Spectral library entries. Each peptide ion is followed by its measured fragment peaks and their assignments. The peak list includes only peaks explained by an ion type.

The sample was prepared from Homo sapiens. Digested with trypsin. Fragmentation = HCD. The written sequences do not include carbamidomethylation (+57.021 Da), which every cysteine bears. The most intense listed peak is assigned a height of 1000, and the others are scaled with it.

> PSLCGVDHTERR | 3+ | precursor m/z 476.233
	102.055 20 <imm(E)>
	110.071 78 <imm(H)>
	112.087 48 <imm(R-NH3)>
	133.043 58 <imm(C(cam))>
	157.097 248 <a2>
	157.108 20 <y1-H2O>
	166.113 83 <y2^2+>
	167.081 121 <b2-H2O>
	173.128 100 <int. SL-CO>
	175.119 270 <y1>
	185.092 233 <b2>
	201.123 40 <int. SL>
	218.059 20 <int. CG>
	274.121 22 <int. LC>
	280.165 54 <b3-H2O>
	298.176 29 <b3>
	314.193 17 <y2-NH3>
	317.127 24 <int. CGV>
	331.220 105 <y2>
	340.683 77 <y5-H2O^2+>
	341.175 21 <y5-NH3^2+>
	349.688 576 <y5^2+>
	361.153 19 <int. SLC>
	407.202 27 <y6^2+>
	430.212 16 <int. LCGV>
	432.154 64 <int. CGVD>
	470.562 16 <prec-NH3^3+>
	485.245 148 <y8^2+>
	524.257 27 <int. HTER>
	544.283 17 <y4-NH3>
	556.256 61 <y9-H2O^2+>
	556.749 108 <y9-NH3^2+>
	561.309 36 <y4>
	565.261 370 <y9^2+>
	612.798 52 <y10-H2O^2+>
	613.293 63 <y10-NH3^2+>
	621.803 424 <y10^2+>
	626.792 15 <b11^2+>
	656.314 206 <y11-H2O^2+>
	665.319 1000 <y11^2+>
	680.360 15 <y5-H2O>
	681.342 24 <y5-NH3>
	698.369 109 <y5>
	729.322 30 <b7>
	796.366 33 <y6-NH3>
	952.457 30 <y8-NH3>
Confidence in the match: 99%

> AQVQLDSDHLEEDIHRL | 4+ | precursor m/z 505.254
	101.071 169 <imm(Q)>
	102.055 115 <imm(E)>
	110.071 306 <imm(H)>
	172.108 71 <a2>
	183.076 594 <b2-NH3>
	200.103 1000 <b2>
	200.139 92 <int. QV-CO>
	213.134 150 <y3^2+>
	214.155 89 <int. QL-CO>
	228.134 389 <int. QV>
	242.150 55 <int. QL>
	251.150 76 <int. HL>
	269.676 327 <y4^2+>
	288.203 140 <y2>
	299.171 66 <b3>
	387.873 59 <y9^3+>
	425.262 462 <y3>
	455.151 85 <int. DSDH>
	455.224 65 <y11^3+>
	493.564 93 <y12^3+>
	512.773 53 <y8^2+>
	531.258 58 <y13^3+>
	538.348 240 <y4>
	581.304 292 <y9^2+>
	636.344 51 <y5-NH3>
	638.818 79 <y10^2+>
	653.377 176 <y5>
	673.323 55 <y11-H2O^2+>
	682.332 293 <y11^2+>
	730.836 117 <y12-H2O^2+>
	739.846 585 <y12^2+>
	782.415 205 <y6>
	787.382 101 <y13-H2O^2+>
	796.387 802 <y13^2+>
	851.405 62 <y14-H2O^2+>
	851.904 337 <y14-NH3^2+>
	911.454 386 <y7>
	1024.537 226 <y8>
Confidence in the match: 99%

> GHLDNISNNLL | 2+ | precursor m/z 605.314
	110.071 177 <imm(H)>
	132.102 146 <y1>
	195.088 467 <b2>
	245.186 219 <y2>
	308.171 182 <b3>
	316.125 177 <int. SNN>
	423.194 83 <b4>
	474.710 118 <b9-NH3^2+>
	483.224 387 <b9^2+>
	537.242 454 <b5>
	539.766 126 <b10^2+>
	622.329 148 <a6>
	632.314 98 <b6-H2O>
	633.297 98 <b6-NH3>
	650.325 746 <b6>
	719.346 158 <b7-H2O>
	737.356 139 <b7>
	833.382 153 <b8-H2O>
	851.399 375 <b8>
	948.410 235 <b9-NH3>
	965.443 1000 <b9>
Confidence in the match: 99%

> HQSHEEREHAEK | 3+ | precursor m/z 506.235
	102.055 39 <imm(E)>
	110.072 1000 <imm(H)>
	129.102 340 <y1-H2O>
	130.086 276 <y1-NH3>
	147.113 311 <y1>
	201.087 20 <int. AE>
	225.098 50 <int. SH>
	245.611 18 <b4^2+>
	248.114 39 <b2-H2O>
	249.098 159 <b2-NH3>
	258.145 144 <y2-H2O>
	266.125 241 <b2>
	276.155 92 <y2>
	335.147 20 <b3-H2O>
	347.192 98 <y3>
	353.157 39 <b3>
	354.138 22 <int. SHE>
	385.205 25 <y6^2+>
	440.717 30 <y7-H2O^2+>
	449.722 161 <y7^2+>
	484.252 35 <y4>
	490.217 25 <b4>
	500.231 159 <prec-H2O^3+>
	500.562 169 <prec-NH3^3+>
	508.221 21 <b8-H2O^2+>
	508.713 52 <b8-NH3^2+>
	514.244 20 <y8^2+>
	517.225 67 <b8^2+>
	544.232 41 <int. EERE>
	576.750 30 <b9-H2O^2+>
	577.245 34 <b9-NH3^2+>
	582.773 72 <y9^2+>
	585.755 284 <b9^2+>
	591.265 19 <a5>
	595.279 19 <y5-H2O>
	612.269 23 <b10-H2O^2+>
	613.288 20 <y5>
	619.258 75 <b5>
	621.274 178 <b10^2+>
	626.289 324 <y10^2+>
	676.788 30 <b11-H2O^2+>
	677.286 37 <b11-NH3^2+>
	681.312 119 <y11-H2O^2+>
	681.808 204 <y11-NH3^2+>
	685.795 265 <b11^2+>
	690.318 222 <y11^2+>
	898.435 31 <y7>
	1027.481 44 <y8>
	1033.443 33 <b8>
Confidence in the match: 99%

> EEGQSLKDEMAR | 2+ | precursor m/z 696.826
	101.071 97 <imm(Q)>
	102.055 112 <a1>
	158.093 100 <y1-NH3>
	175.119 312 <y1>
	186.087 248 <int. GQ>
	231.098 203 <a2>
	241.082 159 <b2-H2O>
	246.157 67 <y2>
	259.093 165 <b2>
	315.129 226 <int. EGQ>
	316.113 62 <b3>
	426.161 158 <b4-H2O>
	475.240 89 <y8^2+>
	506.240 295 <y4>
	513.195 77 <b5-H2O>
	539.271 74 <y9^2+>
	558.772 68 <y10-H2O^2+>
	567.780 571 <y10^2+>
	621.266 465 <y5>
	632.301 118 <y11^2+>
	687.818 1000 <prec-H2O^2+>
	688.308 88 <prec-NH3^2+>
	749.359 569 <y6>
	862.447 325 <y7>
	887.410 93 <b8>
	949.476 561 <y8>
	1077.523 91 <y9>
	1134.547 236 <y10>
Confidence in the match: 99%